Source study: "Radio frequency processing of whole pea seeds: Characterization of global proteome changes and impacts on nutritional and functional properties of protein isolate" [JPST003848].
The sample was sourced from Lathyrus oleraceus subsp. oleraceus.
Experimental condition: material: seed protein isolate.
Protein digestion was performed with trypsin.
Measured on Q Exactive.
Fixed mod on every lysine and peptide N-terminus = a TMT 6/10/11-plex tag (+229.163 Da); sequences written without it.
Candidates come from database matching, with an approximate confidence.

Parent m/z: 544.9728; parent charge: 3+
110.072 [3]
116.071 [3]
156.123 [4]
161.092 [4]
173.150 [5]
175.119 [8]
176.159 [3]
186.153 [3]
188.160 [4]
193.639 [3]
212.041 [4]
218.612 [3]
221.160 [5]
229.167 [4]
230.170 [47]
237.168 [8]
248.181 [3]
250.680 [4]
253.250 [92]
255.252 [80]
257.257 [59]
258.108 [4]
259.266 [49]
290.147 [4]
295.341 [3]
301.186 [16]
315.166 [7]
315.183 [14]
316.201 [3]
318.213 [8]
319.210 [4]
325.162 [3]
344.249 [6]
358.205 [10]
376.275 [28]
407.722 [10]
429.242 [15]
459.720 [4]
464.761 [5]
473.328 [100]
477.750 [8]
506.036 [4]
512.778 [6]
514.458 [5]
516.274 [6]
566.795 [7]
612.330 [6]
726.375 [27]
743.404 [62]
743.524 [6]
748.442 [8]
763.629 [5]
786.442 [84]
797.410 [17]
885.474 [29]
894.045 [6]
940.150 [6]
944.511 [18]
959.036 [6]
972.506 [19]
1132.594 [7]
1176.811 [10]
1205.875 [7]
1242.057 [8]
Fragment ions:
y1 +K: 376.275
y2 +P: 473.328
y2^2+: 237.168
y5 +SST: 748.442
b1^2+ +R: 193.639
b3^2+ +NE: 315.183
b4 +N: 743.404
b5^2+ +A: 407.722
b6 +A: 885.474
b7 +S: 972.506
b3-NH3: 612.330
b4-NH3: 726.375
b5-NH3: 797.410
b7-H2O^2+: 477.750
a7: 944.511
intact tag: 230.170
First choice: RNENAASSTPK (confidence 99%)
PTMs: only the fixed ones
Calculated monoisotopic mass: 1631.8997 Da
Error: -1.9 ppm
Explained intensity: 40%
Bond coverage: 8 of 10
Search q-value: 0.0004
Protein's organism: Pisum sativum
Measured neutral mass: 1631.897 Da
Order not fixed by the main ion series: N2-E3, S8-T9